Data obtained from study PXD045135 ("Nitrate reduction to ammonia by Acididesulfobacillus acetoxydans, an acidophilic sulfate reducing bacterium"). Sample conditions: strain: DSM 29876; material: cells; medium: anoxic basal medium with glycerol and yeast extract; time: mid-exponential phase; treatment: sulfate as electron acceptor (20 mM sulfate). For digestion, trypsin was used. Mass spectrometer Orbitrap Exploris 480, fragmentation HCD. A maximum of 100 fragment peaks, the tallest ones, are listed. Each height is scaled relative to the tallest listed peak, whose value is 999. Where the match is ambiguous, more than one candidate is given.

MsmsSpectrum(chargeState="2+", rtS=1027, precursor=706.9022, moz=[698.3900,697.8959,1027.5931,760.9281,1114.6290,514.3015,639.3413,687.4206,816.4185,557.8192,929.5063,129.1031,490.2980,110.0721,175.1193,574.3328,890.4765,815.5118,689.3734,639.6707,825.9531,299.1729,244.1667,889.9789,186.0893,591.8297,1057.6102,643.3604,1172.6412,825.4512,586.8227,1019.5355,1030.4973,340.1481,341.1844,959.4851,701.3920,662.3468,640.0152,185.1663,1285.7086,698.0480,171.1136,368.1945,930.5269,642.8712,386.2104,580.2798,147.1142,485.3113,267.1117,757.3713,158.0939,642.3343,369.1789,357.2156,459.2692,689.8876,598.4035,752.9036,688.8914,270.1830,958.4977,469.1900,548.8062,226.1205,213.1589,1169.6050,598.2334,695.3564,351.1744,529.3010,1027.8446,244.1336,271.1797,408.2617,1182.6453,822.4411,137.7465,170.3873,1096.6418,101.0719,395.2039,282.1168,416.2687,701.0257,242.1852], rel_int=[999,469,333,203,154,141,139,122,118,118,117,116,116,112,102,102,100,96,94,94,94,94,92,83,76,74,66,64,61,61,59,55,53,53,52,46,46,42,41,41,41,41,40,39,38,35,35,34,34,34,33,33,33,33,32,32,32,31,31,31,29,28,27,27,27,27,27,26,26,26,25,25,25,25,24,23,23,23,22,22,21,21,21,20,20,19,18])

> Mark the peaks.
ion	m/z
y1+ +R	175.1193
y4+ +VAA	416.2687
y6+ +SA	574.3328
y7+ +L	687.4206
y8+ +K	815.5118
y8++	408.2617
y9+ +D	930.5269
y10+ +P	1027.5931
y10++	514.3015
y11+ +S	1114.6290
y11++	557.8192
y13++ +GL	642.8712
b2+ +QG	186.0893
b3+ +L	299.1729
b4+ +S	386.2104
b11++	548.8062
b4-H2O+	368.1945
b4-NH3+	369.1789
b6-H2O+	580.2798
b8-NH3+	822.4411
a1+	101.0719
a2+	158.0939
a3+	271.1797
prec-H2O++	697.8959
prec-NH3++	698.3900
internal PDK	341.1844
internal DKL	357.2156

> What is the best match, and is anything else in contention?
#1 QGLSPDKLSAVAAR: 99%
Probable second peptide in the scan: AVVLATTHFNDPK (2+, m/z 706.88): y1+ 147.1142, b2+ 171.1136, y2+ 244.1667, b3+ 270.1830, y6+ 757.3713, y9+ 1030.4973, b11+ 1169.6050